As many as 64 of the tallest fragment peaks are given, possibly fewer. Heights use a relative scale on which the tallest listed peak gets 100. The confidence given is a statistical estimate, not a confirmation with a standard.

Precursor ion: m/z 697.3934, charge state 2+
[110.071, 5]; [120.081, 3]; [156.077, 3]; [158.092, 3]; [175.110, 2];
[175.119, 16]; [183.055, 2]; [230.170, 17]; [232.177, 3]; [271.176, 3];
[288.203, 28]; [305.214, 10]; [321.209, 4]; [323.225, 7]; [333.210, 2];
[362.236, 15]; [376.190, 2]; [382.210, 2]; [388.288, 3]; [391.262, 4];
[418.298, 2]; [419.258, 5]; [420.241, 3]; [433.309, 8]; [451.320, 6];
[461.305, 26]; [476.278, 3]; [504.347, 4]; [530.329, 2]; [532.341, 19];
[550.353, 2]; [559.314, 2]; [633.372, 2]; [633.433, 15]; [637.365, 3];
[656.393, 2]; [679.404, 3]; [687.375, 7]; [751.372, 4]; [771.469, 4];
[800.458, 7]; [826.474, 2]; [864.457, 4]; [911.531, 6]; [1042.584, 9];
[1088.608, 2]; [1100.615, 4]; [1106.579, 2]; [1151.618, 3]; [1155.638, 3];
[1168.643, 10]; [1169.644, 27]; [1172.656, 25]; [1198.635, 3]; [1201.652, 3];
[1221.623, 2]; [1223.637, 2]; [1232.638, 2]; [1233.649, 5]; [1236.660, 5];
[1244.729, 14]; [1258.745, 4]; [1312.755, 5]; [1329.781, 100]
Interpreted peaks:
* 158.092 = y1-NH3
* 175.119 = y1
* 271.176 = y2-NH3
* 288.203 = y2
* 305.214 = tag ion
* 391.262 = a1
* 419.258 = b1
* 476.278 = b2
* 530.329 = y4
* 559.314 = b3-CH4SO
* 687.375 = b4-CH4SO
* 751.372 = b4
* 771.469 = y6
* 800.458 = b5-CH4SO
* 864.457 = b5
* 911.531 = y8-CH4SO
* 1042.584 = b7-CH4SO
* 1106.579 = b7
* 1201.652 = b8-H2O
Call: [+304.2071]-NGM[+15.9949]QILEIR - secure, 99%
Theoretical neutral mass: 1392.7720 Da
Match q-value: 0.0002

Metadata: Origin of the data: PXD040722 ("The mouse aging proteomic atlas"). Species: Mus musculus. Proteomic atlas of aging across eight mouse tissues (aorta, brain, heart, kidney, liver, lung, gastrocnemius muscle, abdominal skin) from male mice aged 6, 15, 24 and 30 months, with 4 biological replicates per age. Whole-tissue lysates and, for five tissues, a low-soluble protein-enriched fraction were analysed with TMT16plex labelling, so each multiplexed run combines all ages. Experimental condition: strain: C57BL/6J; genotype: wild type; mixed in run: ages 6, 15, 24 and 30 months. The protease used was trypsin. Recorded on Orbitrap Fusion Lumos.